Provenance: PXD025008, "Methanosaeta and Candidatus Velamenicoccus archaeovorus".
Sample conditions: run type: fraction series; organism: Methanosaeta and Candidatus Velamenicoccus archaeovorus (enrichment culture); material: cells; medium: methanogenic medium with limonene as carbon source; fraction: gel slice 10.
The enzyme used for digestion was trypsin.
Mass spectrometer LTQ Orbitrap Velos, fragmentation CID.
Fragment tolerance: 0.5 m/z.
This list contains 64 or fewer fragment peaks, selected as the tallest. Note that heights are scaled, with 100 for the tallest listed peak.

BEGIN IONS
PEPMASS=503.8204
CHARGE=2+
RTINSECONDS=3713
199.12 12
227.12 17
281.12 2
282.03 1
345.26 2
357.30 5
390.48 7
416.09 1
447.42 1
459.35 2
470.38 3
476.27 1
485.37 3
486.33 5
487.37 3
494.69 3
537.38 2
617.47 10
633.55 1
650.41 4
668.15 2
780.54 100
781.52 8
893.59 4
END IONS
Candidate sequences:
1) ILYFIPLK, 99%
Mods: none; Elemental formula: C53H83N9O10; Calculated monoisotopic mass: 1005.6263 Da; Bonds covered: 5 of 7; Order not fixed by the main ion series: P6-K8
Labelled peaks:
a2+ 199.12
b2+ 227.12
y3+ 357.30
b3+ 390.48
y4+ 470.38
b4+ 537.38
y5+ 617.47
b5+ 650.41
y6+ 780.54
y6+ isotope 781.52
y7+ 893.59